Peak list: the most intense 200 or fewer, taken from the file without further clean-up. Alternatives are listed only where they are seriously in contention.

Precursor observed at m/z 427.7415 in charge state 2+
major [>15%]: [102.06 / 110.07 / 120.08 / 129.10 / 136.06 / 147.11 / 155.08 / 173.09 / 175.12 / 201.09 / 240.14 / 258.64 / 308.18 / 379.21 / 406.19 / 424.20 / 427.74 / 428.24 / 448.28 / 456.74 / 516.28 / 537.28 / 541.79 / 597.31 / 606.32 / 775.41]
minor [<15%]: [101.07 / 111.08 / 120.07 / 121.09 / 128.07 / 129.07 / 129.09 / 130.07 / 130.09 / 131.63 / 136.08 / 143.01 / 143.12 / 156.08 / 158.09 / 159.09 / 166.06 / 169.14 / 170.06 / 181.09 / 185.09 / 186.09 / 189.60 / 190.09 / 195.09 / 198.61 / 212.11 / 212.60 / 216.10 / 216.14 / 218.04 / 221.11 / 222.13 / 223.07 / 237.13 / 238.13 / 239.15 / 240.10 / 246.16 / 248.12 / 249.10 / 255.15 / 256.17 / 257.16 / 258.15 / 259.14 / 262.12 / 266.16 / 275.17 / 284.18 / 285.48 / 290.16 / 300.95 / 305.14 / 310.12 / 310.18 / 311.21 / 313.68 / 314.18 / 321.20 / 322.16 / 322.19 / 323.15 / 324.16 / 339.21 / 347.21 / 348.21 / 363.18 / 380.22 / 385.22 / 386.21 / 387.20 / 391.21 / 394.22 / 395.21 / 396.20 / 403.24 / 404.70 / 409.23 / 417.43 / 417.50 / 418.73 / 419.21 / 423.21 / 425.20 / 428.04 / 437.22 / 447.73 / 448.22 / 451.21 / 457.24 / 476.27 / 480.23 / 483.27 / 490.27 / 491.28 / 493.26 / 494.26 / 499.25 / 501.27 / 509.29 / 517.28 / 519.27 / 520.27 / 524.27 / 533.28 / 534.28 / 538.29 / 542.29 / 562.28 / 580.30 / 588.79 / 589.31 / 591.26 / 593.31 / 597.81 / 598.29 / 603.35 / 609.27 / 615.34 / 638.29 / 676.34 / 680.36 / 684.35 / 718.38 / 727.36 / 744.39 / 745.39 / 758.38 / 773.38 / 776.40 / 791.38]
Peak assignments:
175.12	y1
322.19	y2
379.21	y3
516.28	y4
258.64	y4++
615.34	y5
308.18	y5++
240.14	b2
339.21	b3
476.27	b4
680.36	b6
158.09	y1-NH3
499.25	y4-NH3
222.13	b2-H2O
321.20	b3-H2O
311.21	a3
418.73	precursor-H2O++
427.74	precursor++
101.07	Q immonium
110.07	H immonium
120.08	F immonium
111.08	H immonium isotope
121.09	F immonium isotope
259.14	y4++ isotope
380.22	y3 isotope
428.24	precursor++ isotope
517.28	y4 isotope
Hits:
  [Gln->pyro-Glu]-QKVHGFR [near certain, 99%]
Precursor mass error: +14.7 ppm
Share of listed intensity explained: 32%
Bond coverage: 5 of 6
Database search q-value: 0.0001
Neutral mass: 853.468 Da
Order taken from the database: Q1-K2
Apparently also in the isolation window: HGQTLFNAQHK (3+), giving y1 147.11, b2 195.09, y2 284.18, b3 323.15, b4 424.20, y4 483.27, b5 537.28, b6 684.35, y6 744.39

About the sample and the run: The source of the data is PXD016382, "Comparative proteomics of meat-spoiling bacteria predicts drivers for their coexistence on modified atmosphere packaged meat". Sample conditions: material: bacterial cells; medium: meat simulation medium; time: exponential growth phase. Enzyme: trypsin. Data were collected with HCD fragmentation on Q Exactive HF-X.